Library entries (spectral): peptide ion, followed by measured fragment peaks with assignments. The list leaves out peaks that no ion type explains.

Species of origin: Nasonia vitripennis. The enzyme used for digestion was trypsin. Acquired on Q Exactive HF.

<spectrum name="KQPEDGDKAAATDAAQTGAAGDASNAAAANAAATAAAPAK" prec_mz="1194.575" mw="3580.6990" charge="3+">
<x>257.159 315.202 386.239 457.275 528.316 598.280 629.362 700.401 770.329 771.448 799.373 841.382 842.480 849.895 913.927 949.446 956.516 1027.553 1035.474 1035.970 1040.495 1070.986 1098.590 1111.538 1114.509 1169.625 1188.555 1198.536 1207.052 1212.580 1240.658 1242.565 1278.082 1327.617 1354.699 1370.615 1398.633 1441.727 1469.676 1492.704 1512.769 1597.745 1598.760 1627.781 1634.241 1663.253 1684.821 1698.777 1755.863 1826.882 1883.910 1984.987</x>
<intensity>17 100 33 19 17 43 19 24 22 27 13 11 17 14 36 27 49 67 27 39 22 20 78 21 11 85 16 14 28 12 44 21 19 26 38 13 15 52 22 17 44 18 23 20 15 25 63 12 39 21 22 18</intensity>
<assignment>"b2" "y3" "y4" "y5" "y6" "b5" "y7" "y8" "b7" "y9" "b16++" "b17-NH3++" "y10" "b17++" "b19++" "b20++" "y11" "y12" "b22++" "b22++ 13C" "b10" "b23++" "y13" "b11" "b24++" "y14" "p-H2O+++" "b26-NH3++" "b26++" "b12" "y15" "b27++" "b28++" "b13" "y16" "b30++" "b14" "y17" "b15" "y35++" "y18" "b16" "b36++" "y19" "b37++" "y38++" "y20" "b17" "y21" "b19" "y23" "y24"</assignment>
</spectrum>
Certainty: 99%

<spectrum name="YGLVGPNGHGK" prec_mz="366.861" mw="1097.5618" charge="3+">
<x>84.081 86.097 87.056 110.071 129.102 130.086 136.076 147.112 204.134 221.091 305.159 333.669 383.204 512.254 609.307 666.328 765.395</x>
<intensity>26 100 9 10 40 13 91 32 7 13 14 19 8 6 8 29 8</intensity>
<assignment>"imm. K-NH3" "imm. L/I" "imm. N" "imm. H" "y1-H2O" "y1-NH3" "imm. Y" "y1" "y2" "b2" "y6++" "y7++" "y8++" "y5" "y6" "y7" "y8"</assignment>
</spectrum>
Certainty: 99%

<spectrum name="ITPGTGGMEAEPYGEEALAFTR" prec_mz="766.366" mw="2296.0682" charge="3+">
<x>175.119 185.128 187.071 187.144 201.086 215.139 233.128 261.122 276.166 318.143 423.233 447.184 494.270 501.212 576.226 607.354 627.310 647.264 678.393 807.435 844.379 897.414 915.420 936.477 993.499 1044.465 1156.561 1253.613</x>
<intensity>22 15 17 31 10 38 50 20 17 13 50 22 79 13 23 65 62 10 63 59 13 11 17 26 100 38 37 81</intensity>
<assignment>"y1" "internal AL" "internal GE" "a2" "internal EA" "b2" "internal PY-CO" "internal PY" "y2" "internal PYG" "y3" "internal EPYG" "y4" "internal PGTGGM" "internal PYGEE" "y5" "y11++" "internal PYGEEA" "y6" "y7" "b9" "b10-H2O" "b10" "y8" "y9" "b11" "y10" "y11"</assignment>
</spectrum>
Certainty: 99%

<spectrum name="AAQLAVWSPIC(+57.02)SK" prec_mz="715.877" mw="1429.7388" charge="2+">
<x>101.071 115.087 129.102 130.086 143.081 143.117 147.112 157.133 159.091 171.112 183.149 185.128 200.102 211.143 214.154 234.144 242.149 271.139 313.186 356.229 367.194 371.173 384.223 394.174 427.266 455.259 458.203 554.332 604.311 635.833 691.342 877.422 976.489 1047.526 1160.613</x>
<intensity>63 13 39 8 31 7 16 7 8 7 14 11 14 12 9 9 16 98 21 10 19 13 31 45 10 39 8 18 100 8 81 100 66 65 23</intensity>
<assignment>"imm. Q" "a2" "y1-H2O" "y1-NH3" "b2" "internal AV-CO" "y1" "internal LA-CO" "imm. W" "internal AV" "internal PI-CO" "internal LA" "internal AQ" "internal PI" "internal QL-CO" "y2" "internal QL" "b3" "internal AQL" "a4" "b4-NH3" "internal WSP" "b4" "y3" "a5" "b5" "internal SPIC(+57.02)" "b6" "y5" "y11-H2O++" "y6" "y7" "y8" "y9" "y10"</assignment>
</spectrum>
Certainty: 99%